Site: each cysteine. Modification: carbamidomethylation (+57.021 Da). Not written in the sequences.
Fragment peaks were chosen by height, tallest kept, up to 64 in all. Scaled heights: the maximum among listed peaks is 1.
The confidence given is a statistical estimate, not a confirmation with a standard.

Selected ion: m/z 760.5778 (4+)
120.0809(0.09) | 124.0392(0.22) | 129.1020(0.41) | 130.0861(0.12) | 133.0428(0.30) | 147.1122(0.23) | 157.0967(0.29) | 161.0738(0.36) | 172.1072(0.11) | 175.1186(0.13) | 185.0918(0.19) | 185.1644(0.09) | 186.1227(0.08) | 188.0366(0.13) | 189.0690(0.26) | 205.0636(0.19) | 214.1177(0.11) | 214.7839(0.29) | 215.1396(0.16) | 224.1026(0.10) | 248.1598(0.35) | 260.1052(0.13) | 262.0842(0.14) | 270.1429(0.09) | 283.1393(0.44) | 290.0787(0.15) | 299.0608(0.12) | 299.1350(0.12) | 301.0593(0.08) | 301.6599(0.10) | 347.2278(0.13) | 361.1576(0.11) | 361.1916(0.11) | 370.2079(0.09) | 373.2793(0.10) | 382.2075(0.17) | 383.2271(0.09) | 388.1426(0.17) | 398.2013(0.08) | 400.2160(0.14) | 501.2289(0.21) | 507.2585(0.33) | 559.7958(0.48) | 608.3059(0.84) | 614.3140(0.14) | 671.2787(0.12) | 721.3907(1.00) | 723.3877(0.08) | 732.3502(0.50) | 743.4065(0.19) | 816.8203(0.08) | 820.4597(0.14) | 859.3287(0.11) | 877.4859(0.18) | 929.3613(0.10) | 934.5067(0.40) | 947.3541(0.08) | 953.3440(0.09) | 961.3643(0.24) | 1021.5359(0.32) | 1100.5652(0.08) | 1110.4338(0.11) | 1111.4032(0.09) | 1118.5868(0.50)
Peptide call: GM(ox)MCQDHSCKPGQVCEPSGGVLTCVTK
Estimated confidence: 80%
Other contenders: GMM(ox)CQDHSCKPGQVCEPSGGVLTCVTK (20%)
Peak labels (first sequence): 129.10 is y1-H2O, 130.09 is y1-NH3, 133.04 is immonium C(cam), 147.11 is y1, 157.10 is int. GV, 185.09 is int. PS, 205.06 is b2, 214.12 is int. GGV, 215.14 is int. LT, 248.16 is y2, 260.11 is int. VC, 262.08 is int. TC, 283.14 is int. PGQ, 290.08 is int. CE, 299.14 is int. PSGG, 347.23 is y3, 382.21 is int. PGQV, 398.20 is int. PSGGV, 507.26 is y4, 559.80 is y11²⁺, 608.31 is y5, 671.28 is int. PGQVCE, 721.39 is y6, 816.82 is b14²⁺, 820.46 is y7, 877.49 is y8, 934.51 is y9, 961.36 is b16²⁺, 1021.54 is y10, 1100.57 is y11-H2O, 1110.43 is b20²⁺, 1118.59 is y11

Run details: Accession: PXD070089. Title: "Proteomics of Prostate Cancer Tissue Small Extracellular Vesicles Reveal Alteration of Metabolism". The sample was obtained from Mus musculus. The sample: material: prostate tissue small extracellular vesicles; extract: ultracentrifugation with iodixanol density cushion. Cleaved with trypsin. Mass spectrometer Q Exactive HF, fragmentation HCD.